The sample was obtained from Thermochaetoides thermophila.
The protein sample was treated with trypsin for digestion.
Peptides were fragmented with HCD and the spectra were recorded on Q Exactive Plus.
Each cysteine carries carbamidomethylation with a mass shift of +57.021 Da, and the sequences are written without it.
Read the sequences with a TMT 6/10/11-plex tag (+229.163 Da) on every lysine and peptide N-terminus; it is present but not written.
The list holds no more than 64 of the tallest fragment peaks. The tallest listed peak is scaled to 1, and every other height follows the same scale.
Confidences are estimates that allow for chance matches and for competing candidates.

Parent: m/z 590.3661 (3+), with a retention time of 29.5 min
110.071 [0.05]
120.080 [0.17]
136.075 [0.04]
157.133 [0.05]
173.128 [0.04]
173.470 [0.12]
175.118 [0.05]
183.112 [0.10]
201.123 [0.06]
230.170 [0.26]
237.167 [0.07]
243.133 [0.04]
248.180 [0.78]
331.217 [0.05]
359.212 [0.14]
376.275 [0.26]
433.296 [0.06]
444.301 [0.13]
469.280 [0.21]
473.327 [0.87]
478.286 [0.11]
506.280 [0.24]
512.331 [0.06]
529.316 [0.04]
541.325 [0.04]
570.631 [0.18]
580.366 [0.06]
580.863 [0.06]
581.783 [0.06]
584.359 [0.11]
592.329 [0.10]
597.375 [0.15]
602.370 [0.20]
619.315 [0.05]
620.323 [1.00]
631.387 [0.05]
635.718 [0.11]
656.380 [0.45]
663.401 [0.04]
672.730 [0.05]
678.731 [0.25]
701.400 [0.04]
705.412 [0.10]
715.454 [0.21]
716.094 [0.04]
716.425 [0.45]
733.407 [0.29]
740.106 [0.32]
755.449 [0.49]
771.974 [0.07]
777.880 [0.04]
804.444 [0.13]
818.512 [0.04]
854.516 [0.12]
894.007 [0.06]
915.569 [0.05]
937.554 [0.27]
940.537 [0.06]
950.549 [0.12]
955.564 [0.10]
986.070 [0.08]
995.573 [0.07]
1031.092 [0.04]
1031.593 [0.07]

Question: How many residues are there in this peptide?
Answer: The peptide is 12 residues long.

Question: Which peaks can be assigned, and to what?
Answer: 230.170 -> intact tag, 237.167 -> y2++, 331.217 -> b1, 376.275 -> y1, 444.301 -> b2, 473.327 -> y2, 584.359 -> prec-H2O+++, 602.370 -> y3, 656.380 -> b4, 663.401 -> y10++, 715.454 -> y4, 755.449 -> b5, 854.516 -> b6, 915.569 -> y6, 937.554 -> b7-H2O, 955.564 -> b7

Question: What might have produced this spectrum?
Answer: TLPDVVTVIEPK (high)

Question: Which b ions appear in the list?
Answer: b1, b2, b4, b5, b6 and b7.

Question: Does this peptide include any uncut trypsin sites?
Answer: Zero missed sites.

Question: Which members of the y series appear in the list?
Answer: y1, y2, y3, y4, y6 and y10.